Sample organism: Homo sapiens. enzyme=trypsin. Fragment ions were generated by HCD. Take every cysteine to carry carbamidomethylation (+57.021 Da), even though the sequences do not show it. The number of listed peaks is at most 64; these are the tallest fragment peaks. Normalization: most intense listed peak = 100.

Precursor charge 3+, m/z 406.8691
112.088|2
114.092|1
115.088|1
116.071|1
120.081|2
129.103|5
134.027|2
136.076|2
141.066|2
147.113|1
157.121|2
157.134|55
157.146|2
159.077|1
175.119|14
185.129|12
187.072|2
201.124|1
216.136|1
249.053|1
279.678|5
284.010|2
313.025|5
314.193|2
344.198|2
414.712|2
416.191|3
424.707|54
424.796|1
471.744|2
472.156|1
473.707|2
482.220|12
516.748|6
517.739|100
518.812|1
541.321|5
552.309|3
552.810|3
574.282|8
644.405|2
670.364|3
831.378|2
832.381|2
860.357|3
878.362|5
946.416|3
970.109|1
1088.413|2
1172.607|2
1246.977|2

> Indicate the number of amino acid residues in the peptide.
Residue count: 10.

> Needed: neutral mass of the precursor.
1217.585 Da; that is (m/z − 1.00728) times 3.

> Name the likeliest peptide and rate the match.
{"AIADCEN[+0.9840]IRR": "99%"}

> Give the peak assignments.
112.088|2 immonium R-17
114.092|1 n/a
115.088|1 n/a
116.071|1 n/a
120.081|2 n/a
129.103|5 n/a
134.027|2 n/a
136.076|2 n/a
141.066|2 n/a
147.113|1 n/a
157.121|2 n/a
157.134|55 a2
157.146|2 n/a
159.077|1 internal AD-28
175.119|14 y1
185.129|12 b2
187.072|2 internal AD
201.124|1 n/a
216.136|1 n/a
249.053|1 n/a
279.678|5 n/a
284.010|2 n/a
313.025|5 n/a
314.193|2 y2-17
344.198|2 n/a
414.712|2 n/a
416.191|3 y6-17^2+
424.707|54 y6^2+
424.796|1 n/a
471.744|2 n/a
472.156|1 n/a
473.707|2 y7-17^2+
482.220|12 y7^2+
516.748|6 n/a
517.739|100 y8^2+
518.812|1 n/a
541.321|5 y4-18
552.309|3 n/a
552.810|3 n/a
574.282|8 y9^2+
644.405|2 n/a
670.364|3 y5-18
831.378|2 y6-17
832.381|2 n/a
860.357|3 n/a
878.362|5 n/a
946.416|3 n/a
970.109|1 n/a
1088.413|2 n/a
1172.607|2 n/a
1246.977|2 n/a

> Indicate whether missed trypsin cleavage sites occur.
It contains 1, located after R9.

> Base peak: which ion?
The ion y8^2+ accounts for m/z 517.739: the last 8 residues (ADCENIRR), charge 2+.